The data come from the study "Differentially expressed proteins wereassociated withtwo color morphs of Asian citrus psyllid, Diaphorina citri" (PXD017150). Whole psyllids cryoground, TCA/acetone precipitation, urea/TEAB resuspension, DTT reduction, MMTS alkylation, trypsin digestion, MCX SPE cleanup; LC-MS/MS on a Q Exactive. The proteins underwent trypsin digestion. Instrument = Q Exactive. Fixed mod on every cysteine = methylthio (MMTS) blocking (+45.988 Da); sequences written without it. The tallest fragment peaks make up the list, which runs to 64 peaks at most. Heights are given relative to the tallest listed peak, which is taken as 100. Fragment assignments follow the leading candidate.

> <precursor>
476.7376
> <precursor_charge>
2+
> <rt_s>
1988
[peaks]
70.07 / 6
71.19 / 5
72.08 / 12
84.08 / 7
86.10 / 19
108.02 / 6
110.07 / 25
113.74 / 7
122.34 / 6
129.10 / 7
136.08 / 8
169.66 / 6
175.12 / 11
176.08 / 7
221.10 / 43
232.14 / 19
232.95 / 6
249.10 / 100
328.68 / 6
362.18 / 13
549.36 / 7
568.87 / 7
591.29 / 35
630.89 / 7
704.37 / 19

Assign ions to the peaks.
* 175.12 = y1
* 232.14 = y2
* 591.29 = y5
* 704.37 = y6
* 249.10 = b2
* 362.18 = b3
* 221.10 = a2
* 86.10 = imm L/I
* 110.07 = imm H

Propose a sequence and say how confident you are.
(pyro)-QHLDMIGR [99%]

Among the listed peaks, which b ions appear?
b2 and b3.